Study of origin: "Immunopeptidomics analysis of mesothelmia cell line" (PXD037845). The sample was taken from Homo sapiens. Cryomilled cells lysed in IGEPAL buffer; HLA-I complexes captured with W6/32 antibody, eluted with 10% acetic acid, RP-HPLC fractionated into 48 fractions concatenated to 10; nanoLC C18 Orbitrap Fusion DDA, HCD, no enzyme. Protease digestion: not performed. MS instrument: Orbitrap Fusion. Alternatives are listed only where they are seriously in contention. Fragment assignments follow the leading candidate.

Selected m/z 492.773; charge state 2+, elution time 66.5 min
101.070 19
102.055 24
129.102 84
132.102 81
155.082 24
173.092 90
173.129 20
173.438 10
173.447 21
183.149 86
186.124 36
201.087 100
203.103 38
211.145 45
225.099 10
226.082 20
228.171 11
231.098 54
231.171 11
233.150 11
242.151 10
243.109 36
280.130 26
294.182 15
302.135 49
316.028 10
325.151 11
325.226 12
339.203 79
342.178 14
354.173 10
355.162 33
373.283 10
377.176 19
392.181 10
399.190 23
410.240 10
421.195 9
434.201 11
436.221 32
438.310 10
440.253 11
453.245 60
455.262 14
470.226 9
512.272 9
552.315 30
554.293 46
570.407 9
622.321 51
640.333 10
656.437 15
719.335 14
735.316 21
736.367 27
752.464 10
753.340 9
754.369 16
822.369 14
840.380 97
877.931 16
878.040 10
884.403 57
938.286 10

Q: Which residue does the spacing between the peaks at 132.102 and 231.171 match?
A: With a residue mass of 99.068, valine (V) matches the gap of 99.069.

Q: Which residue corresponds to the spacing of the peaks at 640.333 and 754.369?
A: The residue mass of asparagine (N) is 114.043, which matches the gap of 114.036.

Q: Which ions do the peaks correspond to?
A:
201.087	b_2
173.092	a_2
132.102	y_1
339.203	internal PIQ
453.245	internal PIQN
622.321	b_6-H2O
302.135	b_3
552.315	internal PIQNV
736.367	b_7-H2O
102.055	E immonium
399.190	b_4
101.070	Q immonium
754.369	b_7
455.262	y_4-H2O
342.178	internal QNV
231.171	y_2
440.253	internal TPIQ
640.333	b_6
512.272	b_5

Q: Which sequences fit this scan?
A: AETPIQNVI (prob. 99%)